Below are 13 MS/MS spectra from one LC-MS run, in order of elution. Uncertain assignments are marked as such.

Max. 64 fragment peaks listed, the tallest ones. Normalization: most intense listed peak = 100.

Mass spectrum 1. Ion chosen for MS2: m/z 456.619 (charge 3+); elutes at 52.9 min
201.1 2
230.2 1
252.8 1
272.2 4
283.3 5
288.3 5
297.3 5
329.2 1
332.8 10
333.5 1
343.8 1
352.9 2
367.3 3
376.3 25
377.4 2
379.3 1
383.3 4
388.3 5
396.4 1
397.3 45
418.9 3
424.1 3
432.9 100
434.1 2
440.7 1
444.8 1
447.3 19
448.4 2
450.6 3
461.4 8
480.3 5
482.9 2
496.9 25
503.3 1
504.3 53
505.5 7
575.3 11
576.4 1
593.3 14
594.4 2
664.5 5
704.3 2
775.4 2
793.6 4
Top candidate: [+229.1629]-HIIAQ[+0.9840]AGAK[+229.1629]
Certainty: very high
Chemical formula: C56[13C]8H108N14[15N]2O16 | Share of listed intensity explained: 88%
Fragment annotation: y4++ at 288.3, b3++ at 297.3, b4++ at 332.8, y5++ at 352.9, b1 at 367.3, y1 at 376.3, y1 13C at 377.4, b5++ at 397.3, b6++ at 432.9, y2 at 447.3, y2 13C at 448.4, b7++ at 461.4, b2 at 480.3, b8++ at 496.9, y3 at 504.3, y3 13C at 505.5, y4 or b3-H2O at 575.3, b3 at 593.3, b3 13C at 594.4, b4 at 664.5, b5 at 793.6

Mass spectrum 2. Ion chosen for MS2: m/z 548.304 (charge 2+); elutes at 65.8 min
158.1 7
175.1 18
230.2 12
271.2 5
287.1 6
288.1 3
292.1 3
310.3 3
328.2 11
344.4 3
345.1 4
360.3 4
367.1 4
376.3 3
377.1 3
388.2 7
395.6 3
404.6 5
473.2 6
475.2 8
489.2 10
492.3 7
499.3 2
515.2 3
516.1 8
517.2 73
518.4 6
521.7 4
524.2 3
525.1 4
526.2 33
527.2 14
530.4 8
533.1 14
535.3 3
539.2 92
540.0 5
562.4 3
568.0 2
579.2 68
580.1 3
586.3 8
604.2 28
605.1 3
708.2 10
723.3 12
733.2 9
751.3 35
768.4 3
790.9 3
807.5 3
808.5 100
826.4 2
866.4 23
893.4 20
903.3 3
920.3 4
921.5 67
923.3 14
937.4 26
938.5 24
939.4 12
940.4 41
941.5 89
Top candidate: [+229.1629]-GTQ[+0.9840]SFGLR
Certainty: very high
Chemical formula: C45[13C]4H79N12[15N]O15 | Share of listed intensity explained: 61%
Fragment annotation: y1-NH3 at 158.1, y1 at 175.1, y2-NH3 at 271.2, b1 at 287.1, y2 at 288.1, y3-NH3 at 328.2, y3 at 345.1, a2 at 360.3, b2 at 388.2, y4-NH3 at 475.2, a3 at 489.2, y4 at 492.3, b3-H2O at 499.3, b3 at 517.2, b3 13C at 518.4, p-H2O++ at 539.2, y5 at 579.2, y5 13C at 580.1, b4-H2O at 586.3, b4 at 604.2, b4 13C at 605.1, y6 at 708.2, a5 at 723.3, b5-H2O at 733.2, b5 at 751.3, b6 at 808.5, a7 at 893.4, b7 at 921.5

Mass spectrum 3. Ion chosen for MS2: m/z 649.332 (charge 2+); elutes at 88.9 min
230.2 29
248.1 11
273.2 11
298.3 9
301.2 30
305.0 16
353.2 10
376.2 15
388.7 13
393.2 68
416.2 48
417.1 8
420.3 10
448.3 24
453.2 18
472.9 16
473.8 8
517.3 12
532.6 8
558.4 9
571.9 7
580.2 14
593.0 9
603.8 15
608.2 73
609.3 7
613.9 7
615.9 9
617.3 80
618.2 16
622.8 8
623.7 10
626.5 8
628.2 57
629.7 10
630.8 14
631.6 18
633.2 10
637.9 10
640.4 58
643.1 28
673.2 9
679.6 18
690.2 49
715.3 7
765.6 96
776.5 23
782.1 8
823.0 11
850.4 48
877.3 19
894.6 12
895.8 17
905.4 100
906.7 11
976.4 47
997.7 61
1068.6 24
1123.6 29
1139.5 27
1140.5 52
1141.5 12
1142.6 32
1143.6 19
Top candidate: [+229.1629]-AFC[+57.0215]PAEAFR
Certainty: very high
Chemical formula: C56[13C]4H89N14[15N]O15S | Share of listed intensity explained: 38%
Fragment annotation: a1 at 273.2, b1 at 301.2, y3-NH3 at 376.2, y3 at 393.2, a2 at 420.3, b2 at 448.3, b3 at 608.2, b3 13C at 609.3, p-H2O++ at 640.4, y6 at 690.2, b5 at 776.5, y7 at 850.4, b6 at 905.4, b7 at 976.4, b8 at 1123.6

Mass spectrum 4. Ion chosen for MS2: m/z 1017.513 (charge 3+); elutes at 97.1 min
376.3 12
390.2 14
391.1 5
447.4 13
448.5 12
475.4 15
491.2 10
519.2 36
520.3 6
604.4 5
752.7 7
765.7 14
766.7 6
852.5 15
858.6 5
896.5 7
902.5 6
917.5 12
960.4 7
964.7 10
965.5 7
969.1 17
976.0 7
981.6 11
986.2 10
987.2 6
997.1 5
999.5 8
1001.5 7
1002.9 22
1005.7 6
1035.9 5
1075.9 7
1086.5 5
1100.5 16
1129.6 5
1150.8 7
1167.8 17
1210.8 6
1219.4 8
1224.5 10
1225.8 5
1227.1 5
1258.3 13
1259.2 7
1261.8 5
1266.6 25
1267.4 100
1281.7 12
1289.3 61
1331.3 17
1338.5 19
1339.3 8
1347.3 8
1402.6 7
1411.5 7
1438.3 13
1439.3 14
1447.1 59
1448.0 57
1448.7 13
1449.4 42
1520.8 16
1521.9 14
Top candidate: [+229.1629]-C[+57.0215]EPTGQVVC[+57.0215]NRPAAGGWETFEVK[+229.1629]
Certainty: very high
Chemical formula: C127[13C]8H210N34[15N]2O40S2 | Share of listed intensity explained: 29%
Fragment annotation: y1 at 376.3, b1 at 390.2, y2 at 475.4, a2 or y6++ at 491.2, b2 at 519.2, b2 13C at 520.3, y3 at 604.4, y5 at 852.5, b6 at 902.5, y15++ at 976.0, y6 at 981.6, b7 at 1001.5, y19++ or y7 at 1167.8, b20++ or y8 at 1224.5, y21++ at 1266.6, y9 at 1281.7, y22++ at 1331.3, b22++ at 1338.5, y12 at 1520.8, y12 13C at 1521.9

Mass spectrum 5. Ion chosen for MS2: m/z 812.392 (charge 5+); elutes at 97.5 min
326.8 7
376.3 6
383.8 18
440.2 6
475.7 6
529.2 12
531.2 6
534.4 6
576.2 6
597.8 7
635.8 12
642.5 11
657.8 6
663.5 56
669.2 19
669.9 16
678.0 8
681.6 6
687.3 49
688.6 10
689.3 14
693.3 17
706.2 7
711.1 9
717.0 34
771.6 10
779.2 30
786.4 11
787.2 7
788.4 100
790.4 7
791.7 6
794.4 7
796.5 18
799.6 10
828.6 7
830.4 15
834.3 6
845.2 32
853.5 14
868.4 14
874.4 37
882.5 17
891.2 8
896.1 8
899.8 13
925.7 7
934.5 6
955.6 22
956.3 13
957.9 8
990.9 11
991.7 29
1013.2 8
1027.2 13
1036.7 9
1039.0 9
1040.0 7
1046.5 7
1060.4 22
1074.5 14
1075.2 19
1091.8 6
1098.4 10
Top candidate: [+229.1629]-VGEHNLAAM[+15.9949]DGLHEANTAAYGDPTPHEVQWAPWAR with an M+1 precursor
Certainty: very high
Chemical formula: C176[13C]4H263N50[15N]O55S | Share of listed intensity explained: 33%
Fragment annotation: b4++ at 326.8, b5++ at 383.8, y4 at 529.2, b10++ at 642.5, b18+++ at 693.3, b19+++ at 717.0, y6 at 786.4, y6 13C at 787.2, y13++ at 788.4, b15++ at 896.1, y16++ at 955.6, y17++ at 990.9, y28+++ at 1036.7, b18++ at 1039.0, y29+++ at 1060.4, b19++ at 1074.5

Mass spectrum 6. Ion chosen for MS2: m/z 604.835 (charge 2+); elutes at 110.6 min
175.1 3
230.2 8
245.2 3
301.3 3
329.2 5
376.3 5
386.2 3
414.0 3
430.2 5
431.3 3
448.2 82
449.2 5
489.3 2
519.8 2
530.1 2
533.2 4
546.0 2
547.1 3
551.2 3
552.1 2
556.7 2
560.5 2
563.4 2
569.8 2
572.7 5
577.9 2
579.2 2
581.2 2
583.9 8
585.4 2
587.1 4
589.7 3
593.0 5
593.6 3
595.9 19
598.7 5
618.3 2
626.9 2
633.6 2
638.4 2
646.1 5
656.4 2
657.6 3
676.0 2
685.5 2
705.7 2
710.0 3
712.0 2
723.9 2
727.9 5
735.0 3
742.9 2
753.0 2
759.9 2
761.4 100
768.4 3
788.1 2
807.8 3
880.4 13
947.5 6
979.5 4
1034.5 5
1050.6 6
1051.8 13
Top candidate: [+229.1629]-VGFIDWSR
Certainty: very high
Chemical formula: C54[13C]4H86N13[15N]O14 | Share of listed intensity explained: 62%
Fragment annotation: y1 at 175.1, y2-NH3 at 245.2, a1 at 301.3, b1 at 329.2, b2 at 386.2, y3-H2O at 430.2, y3 at 448.2, y3 13C at 449.2, b3 at 533.2, y4 at 563.4, p-H2O++ at 595.9, b5 at 761.4, y7 at 880.4, b6 at 947.5, b7 at 1034.5

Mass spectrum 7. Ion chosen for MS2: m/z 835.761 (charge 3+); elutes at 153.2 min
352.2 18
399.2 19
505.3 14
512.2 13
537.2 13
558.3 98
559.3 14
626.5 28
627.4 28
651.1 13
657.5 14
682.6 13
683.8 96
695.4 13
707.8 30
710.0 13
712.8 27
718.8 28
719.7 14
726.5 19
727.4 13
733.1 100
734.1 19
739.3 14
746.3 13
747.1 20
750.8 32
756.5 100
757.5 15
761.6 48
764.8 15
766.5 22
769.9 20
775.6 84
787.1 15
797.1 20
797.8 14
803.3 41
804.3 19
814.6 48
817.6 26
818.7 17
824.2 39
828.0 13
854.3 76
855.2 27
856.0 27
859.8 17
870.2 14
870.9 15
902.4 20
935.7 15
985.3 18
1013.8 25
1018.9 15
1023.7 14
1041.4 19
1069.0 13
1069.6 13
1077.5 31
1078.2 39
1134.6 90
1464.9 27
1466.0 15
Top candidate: [+229.1629]-TGGIPAQPWDIVGAM[+15.9949]TQGQIGY
Certainty: high
Chemical formula: C109[13C]4H174N27[15N]O34S | Share of listed intensity explained: 38%
Fragment annotation: y3 at 352.2, y5 at 537.2, b4 at 558.3, b4 13C at 559.3, b11++ at 683.8, b6 at 726.5, b12++ at 733.1, b13++ at 761.6, y7 at 766.5, b14++ at 797.1, b7 at 854.3, b7 13C at 855.2, b15++ at 870.9, b17++ at 985.3, b18++ at 1013.8, y10 at 1041.4, b19++ at 1077.5, b12 at 1464.9, b12 13C at 1466.0

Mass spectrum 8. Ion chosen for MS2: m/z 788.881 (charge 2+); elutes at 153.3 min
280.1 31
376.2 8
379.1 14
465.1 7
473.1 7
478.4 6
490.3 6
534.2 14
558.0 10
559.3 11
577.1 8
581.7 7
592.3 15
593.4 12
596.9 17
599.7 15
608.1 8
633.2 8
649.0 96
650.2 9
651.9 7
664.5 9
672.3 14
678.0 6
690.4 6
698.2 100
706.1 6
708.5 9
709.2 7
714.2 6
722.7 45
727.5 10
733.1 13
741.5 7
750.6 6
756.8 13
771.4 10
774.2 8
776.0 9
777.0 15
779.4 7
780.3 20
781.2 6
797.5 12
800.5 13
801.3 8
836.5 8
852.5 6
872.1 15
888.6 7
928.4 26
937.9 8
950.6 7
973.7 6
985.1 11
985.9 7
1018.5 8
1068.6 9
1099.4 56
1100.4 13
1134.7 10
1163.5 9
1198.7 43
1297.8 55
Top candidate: [+229.1629]-FIC[+57.0215]MFGNVVM[+15.9949]N
Certainty: very high
Chemical formula: C67[13C]4H110N15[15N]O18S3 | Share of listed intensity explained: 38%
Fragment annotation: y2 at 280.1, y3 at 379.1, y4 at 478.4, b2 at 490.3, y5 at 592.3, y6 at 649.0, b3 at 650.2, y7-NH3 at 779.4, b5 at 928.4, b7 at 1099.4, b7 13C at 1100.4, b8 at 1198.7, b9 at 1297.8

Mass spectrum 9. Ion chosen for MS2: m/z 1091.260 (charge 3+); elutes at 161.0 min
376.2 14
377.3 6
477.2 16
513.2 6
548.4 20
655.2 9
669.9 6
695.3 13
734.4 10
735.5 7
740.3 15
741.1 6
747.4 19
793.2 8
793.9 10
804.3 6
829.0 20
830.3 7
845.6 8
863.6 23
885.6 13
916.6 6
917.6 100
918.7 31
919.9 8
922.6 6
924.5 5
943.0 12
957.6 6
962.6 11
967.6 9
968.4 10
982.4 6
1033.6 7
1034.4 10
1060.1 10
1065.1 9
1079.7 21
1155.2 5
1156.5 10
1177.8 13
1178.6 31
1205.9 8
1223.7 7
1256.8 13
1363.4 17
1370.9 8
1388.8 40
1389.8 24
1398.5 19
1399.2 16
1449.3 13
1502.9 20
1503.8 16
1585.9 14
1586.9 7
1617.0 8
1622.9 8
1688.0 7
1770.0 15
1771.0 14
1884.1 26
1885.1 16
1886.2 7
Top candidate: [+229.1629]-VLAAYGLPGGQTEVALNPEQ[+0.9840]AVEWATK[+229.1629]
Certainty: moderate
Alternative assignments: [+229.1629]-VLAAYGLPGGQTEVALN[+0.9840]PEQAVEWATK[+229.1629] [very low]
The site of the modification is ambiguous.
Fragment annotation (best match): y1 at 376.2, y2 at 477.2, b3 at 513.2, y3 at 548.4, y10++ at 695.3, y4 at 734.4, b5 at 747.4, b14++ at 793.9, b6 at 804.3, b15++ at 829.0, y5-H2O at 845.6, y5 at 863.6, b16++ at 885.6, b7 at 917.6, b7 13C at 918.7, y6 at 962.6, b18-H2O++ at 982.4, y7 at 1033.6, y20++ at 1178.6, b11 at 1256.8, y10 at 1388.8, y10 13C at 1389.8, b25++ at 1398.5, y11 at 1502.9, y11 13C at 1503.8, b14 at 1585.9, b14 13C at 1586.9, b16 at 1770.0, b16 13C at 1771.0, b17 at 1884.1, b17 13C at 1885.1

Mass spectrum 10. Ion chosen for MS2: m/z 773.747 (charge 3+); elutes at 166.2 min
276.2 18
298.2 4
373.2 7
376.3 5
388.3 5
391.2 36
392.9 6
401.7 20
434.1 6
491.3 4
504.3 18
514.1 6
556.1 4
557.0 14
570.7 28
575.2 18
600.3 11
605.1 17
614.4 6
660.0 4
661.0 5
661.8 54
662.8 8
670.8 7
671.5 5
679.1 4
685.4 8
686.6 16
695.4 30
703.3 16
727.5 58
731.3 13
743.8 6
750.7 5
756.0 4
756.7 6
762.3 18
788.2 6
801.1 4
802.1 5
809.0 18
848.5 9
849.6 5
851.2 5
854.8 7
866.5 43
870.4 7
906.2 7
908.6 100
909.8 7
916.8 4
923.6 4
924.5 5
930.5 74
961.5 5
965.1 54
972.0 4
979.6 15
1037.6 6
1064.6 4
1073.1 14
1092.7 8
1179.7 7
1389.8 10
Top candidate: [+229.1629]-SAPDMAQPLSLLYQALDTR
Certainty: very high
Chemical formula: C99[13C]4H168N25[15N]O32S | Share of listed intensity explained: 78%
Fragment annotation: y2 at 276.2, y3-H2O at 373.2, b2 at 388.3, y3 at 391.2, b6++ at 401.7, y4 at 504.3, b9++ at 570.7, y5 at 575.2, b4 at 600.3, b10++ at 614.4, b11-H2O++ at 661.8, b11++ at 670.8, y6-H2O at 685.4, y12-H2O++ at 686.6, y12++ at 695.4, y6 at 703.3, b12++ at 727.5, b5 at 731.3, b13++ at 809.0, y7-H2O at 848.5, y7-H2O 13C at 849.6, y7 at 866.5, b15++ at 908.6, b7 at 930.5, y8-H2O at 961.5, b16++ at 965.1, y8 at 979.6, b18++ at 1073.1, y9 at 1092.7, y10 at 1179.7, y12 at 1389.8

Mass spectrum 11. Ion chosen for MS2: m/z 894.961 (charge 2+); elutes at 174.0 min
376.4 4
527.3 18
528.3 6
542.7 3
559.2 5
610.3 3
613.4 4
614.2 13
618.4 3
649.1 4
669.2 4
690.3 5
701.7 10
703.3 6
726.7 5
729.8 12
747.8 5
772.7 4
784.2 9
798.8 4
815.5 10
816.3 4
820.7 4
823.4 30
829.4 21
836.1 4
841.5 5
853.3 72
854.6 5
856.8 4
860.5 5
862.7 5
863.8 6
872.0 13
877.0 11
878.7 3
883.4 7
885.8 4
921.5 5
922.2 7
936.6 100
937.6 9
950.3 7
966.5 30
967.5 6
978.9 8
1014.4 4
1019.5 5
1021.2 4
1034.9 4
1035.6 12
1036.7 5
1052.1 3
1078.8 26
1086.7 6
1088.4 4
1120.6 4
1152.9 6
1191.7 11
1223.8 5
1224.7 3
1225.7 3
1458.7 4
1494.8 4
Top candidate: [+229.1629]-IYMSVLPSAGMDYL
Certainty: high
Chemical formula: C79[13C]4H130N15[15N]O23S2 | Share of listed intensity explained: 43%
Fragment annotation: y6 at 669.2, b5 at 823.4, y8 at 853.3, b6 at 936.6, b6 13C at 937.6, y9 at 966.5, y9 13C at 967.5, b8 at 1120.6, b9 at 1191.7, b12 at 1494.8

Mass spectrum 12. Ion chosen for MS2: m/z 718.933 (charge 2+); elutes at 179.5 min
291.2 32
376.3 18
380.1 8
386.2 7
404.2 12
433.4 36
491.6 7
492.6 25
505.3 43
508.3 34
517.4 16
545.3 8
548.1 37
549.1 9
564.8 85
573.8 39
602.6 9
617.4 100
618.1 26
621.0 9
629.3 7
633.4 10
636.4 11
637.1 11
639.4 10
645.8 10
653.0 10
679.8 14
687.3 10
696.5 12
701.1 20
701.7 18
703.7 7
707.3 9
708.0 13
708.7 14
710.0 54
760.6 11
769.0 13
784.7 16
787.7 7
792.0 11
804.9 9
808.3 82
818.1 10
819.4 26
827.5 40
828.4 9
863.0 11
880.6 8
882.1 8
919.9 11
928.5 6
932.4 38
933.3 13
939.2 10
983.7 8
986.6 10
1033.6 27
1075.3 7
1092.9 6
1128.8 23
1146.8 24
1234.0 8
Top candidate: [+229.1629]-VYTLLLTLSGQ
Certainty: very high
Chemical formula: C64[13C]4H114N13[15N]O19 | Share of listed intensity explained: 24%
Fragment annotation: y3 at 291.2, y4-H2O at 386.2, y4 at 404.2, y5 at 505.3, p-H2O++ at 710.0, b5 at 819.4, y9-NH3 at 928.5, b6 at 932.4, b6 13C at 933.3, b7 at 1033.6, b8-H2O at 1128.8, b8 at 1146.8

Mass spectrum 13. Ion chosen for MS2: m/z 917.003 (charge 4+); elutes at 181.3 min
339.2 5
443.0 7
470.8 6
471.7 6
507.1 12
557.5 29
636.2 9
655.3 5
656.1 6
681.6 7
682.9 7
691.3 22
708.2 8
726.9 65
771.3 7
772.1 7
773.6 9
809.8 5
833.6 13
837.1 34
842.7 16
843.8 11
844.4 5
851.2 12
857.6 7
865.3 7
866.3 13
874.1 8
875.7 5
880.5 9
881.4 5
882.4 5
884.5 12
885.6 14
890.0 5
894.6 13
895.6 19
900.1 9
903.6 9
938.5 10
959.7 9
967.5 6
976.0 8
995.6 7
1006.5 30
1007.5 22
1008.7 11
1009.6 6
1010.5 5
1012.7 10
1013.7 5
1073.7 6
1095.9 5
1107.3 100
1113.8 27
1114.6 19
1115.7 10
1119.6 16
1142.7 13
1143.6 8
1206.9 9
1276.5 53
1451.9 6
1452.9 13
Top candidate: [+229.1629]-VMTPILGATPVAAPVVEGPNAETVLPLLTEM[+15.9949]MR with an M+2 precursor
Certainty: low
Alternative assignments: [+229.1629]-VMTPILGATPVAAPVVEGPNAETVLPLLTEMM[+15.9949]R with an M+2 precursor [low]
The site of the modification is ambiguous.
Fragment annotation (best match): b9++ at 557.5, b13++ at 726.9, b5 at 771.3, b16++ at 874.1, b6 at 884.5, y16-H2O++ at 885.6, y16++ at 894.6, b17++ at 938.5, y8 at 1006.5, y8 13C at 1007.5, b8 at 1012.7, b8 13C at 1013.7, b9 at 1113.8, b9 13C at 1114.6, y9 at 1119.6, b13 at 1451.9

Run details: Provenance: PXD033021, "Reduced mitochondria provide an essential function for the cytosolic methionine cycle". Sampled organism(s): Paratrimastix pyriformis. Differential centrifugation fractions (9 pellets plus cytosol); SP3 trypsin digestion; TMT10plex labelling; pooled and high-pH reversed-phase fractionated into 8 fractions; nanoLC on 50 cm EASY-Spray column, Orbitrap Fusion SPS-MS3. Sample details: material: cells; tmt channels: differential centrifugation subcellular fractions (LOPIT). Proteolysis: trypsin. Acquisition: CID on Orbitrap Fusion. Low-resolution MS/MS; allow 0.5 m/z on fragment masses.